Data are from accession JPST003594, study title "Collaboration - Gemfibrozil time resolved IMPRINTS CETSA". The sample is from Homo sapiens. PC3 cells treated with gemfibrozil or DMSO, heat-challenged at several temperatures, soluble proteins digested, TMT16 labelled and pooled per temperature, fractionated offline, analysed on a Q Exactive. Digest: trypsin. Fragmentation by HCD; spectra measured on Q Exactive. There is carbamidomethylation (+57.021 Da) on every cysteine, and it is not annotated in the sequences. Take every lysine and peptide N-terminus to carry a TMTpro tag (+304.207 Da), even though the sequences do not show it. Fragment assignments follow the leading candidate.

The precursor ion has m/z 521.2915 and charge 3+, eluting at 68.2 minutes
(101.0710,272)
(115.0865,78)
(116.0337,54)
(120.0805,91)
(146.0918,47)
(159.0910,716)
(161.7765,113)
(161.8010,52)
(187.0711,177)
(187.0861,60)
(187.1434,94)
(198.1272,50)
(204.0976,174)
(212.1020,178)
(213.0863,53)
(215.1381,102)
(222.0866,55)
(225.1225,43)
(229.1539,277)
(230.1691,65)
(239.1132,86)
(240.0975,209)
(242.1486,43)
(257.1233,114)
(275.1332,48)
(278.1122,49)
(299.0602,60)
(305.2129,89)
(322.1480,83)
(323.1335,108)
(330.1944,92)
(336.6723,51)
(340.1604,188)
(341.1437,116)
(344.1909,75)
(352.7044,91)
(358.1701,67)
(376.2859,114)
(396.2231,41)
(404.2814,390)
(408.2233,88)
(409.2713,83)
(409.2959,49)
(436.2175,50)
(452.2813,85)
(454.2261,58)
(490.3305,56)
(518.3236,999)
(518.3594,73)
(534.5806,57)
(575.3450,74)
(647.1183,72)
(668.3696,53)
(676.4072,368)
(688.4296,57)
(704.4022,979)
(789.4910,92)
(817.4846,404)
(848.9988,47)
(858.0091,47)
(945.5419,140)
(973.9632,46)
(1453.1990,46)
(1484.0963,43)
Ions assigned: 204.0976 (y2 +AN); 275.1332 (y3 +A); 404.2814 (b1 +V); 518.3236 (b2 +N); 704.4022 (b3 +W); 817.4846 (b4 +I); 945.5419 (b5 +Q); 116.0337 (y1-NH3); 187.0711 (y2-NH3); 257.1233 (y3-H2O); 376.2859 (a1); 490.3305 (a2); 676.4072 (a3); 789.4910 (a4); 187.1434 (int(TI-CO)); 215.1381 (int(TI)); 242.1486 (int(IQ)); 340.1604 (int(QQT-H2O)); 358.1701 (int(QQT)); 101.0710 (imm Q); 159.0910 (imm W); 305.2129 (cleaved tag)
Leading candidate: VNWIQQTIAAN 0.99
Molecular formula: C64[13C]7H113N17[15N]2O20
Precursor mass error: -3.7 ppm
Taxon: Sus scrofa
Observed mass: 1560.853 Da
Peptide ends: one end was not made by the enzyme
Stretches of unproven order: Q6-I8, A10-N11